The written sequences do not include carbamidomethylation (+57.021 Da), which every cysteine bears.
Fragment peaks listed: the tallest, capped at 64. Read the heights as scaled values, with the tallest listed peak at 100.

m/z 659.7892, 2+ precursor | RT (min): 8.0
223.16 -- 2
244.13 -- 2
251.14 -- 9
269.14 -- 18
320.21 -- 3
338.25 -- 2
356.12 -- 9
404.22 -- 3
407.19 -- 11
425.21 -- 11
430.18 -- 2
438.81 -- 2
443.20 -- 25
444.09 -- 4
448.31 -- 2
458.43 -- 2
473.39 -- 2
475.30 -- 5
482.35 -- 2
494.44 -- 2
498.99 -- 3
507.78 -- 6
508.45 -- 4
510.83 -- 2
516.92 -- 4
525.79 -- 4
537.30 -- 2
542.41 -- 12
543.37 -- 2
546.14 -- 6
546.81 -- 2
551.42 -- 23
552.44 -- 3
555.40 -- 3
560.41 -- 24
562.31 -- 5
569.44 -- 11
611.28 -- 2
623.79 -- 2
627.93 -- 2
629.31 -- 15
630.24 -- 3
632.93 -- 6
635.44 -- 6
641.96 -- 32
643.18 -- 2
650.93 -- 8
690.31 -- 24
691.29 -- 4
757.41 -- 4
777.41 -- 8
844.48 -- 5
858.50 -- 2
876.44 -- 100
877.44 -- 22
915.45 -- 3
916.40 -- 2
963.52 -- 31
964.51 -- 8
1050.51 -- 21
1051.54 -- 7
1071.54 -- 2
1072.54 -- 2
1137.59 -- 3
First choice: SCRASQSVSSSY (confidence 99%)
Mods: only the fixed ones; Molecular formula: C51H83N17O22S; Theoretical neutral mass: 1317.5619 Da; Error: +1.5 ppm; Share of listed intensity explained: 74%; Backbone bonds with an ion: 9 of 11; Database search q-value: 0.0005
Annotated peaks:
| m/z | ion |
|---|---|
| 876.44 | b8 |
| 963.52 | b9 |
| 443.20 | y4 |
| 560.41 | b11-H2O²⁺ |
| 690.31 | b6 |
| 877.44 | b8 isotope |
| 1050.51 | b10 |
| 269.14 | y2 |
| 629.31 | y6 |
| 542.41 | y5 |
| 425.21 | y4-H2O |
| 569.44 | b11²⁺ |
| 356.12 | y3 |
| 251.14 | y2-H2O |
| 650.93 | p-H2O²⁺ |
| 777.41 | b7 |
| 964.51 | b9 isotope |
| 1051.54 | b10 isotope |
| 475.30 | b4 |
| 562.31 | b5 |
| 844.48 | y8 |
| 691.29 | b6 isotope |
| 757.41 | y7 |
| 444.09 | y4 isotope |
| 915.45 | y9 |
| 1137.59 | b11 |
| 404.22 | b3 |
| 630.24 | y6 isotope |
| 338.25 | y3-H2O |
| 543.37 | y5 isotope |
| 916.40 | y9 isotope |
| 611.28 | y6-H2O |

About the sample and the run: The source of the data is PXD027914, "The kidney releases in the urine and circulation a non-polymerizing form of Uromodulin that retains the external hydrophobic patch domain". The origin of the sample is Homo sapiens. Sample details: method: Orbitrap Fusion Lumos, chymotrypsin digest, CID. Cleaved with chymotrypsin. The technique used to fragment the peptides was CID. Expect fragment mass errors of up to 0.5 m/z.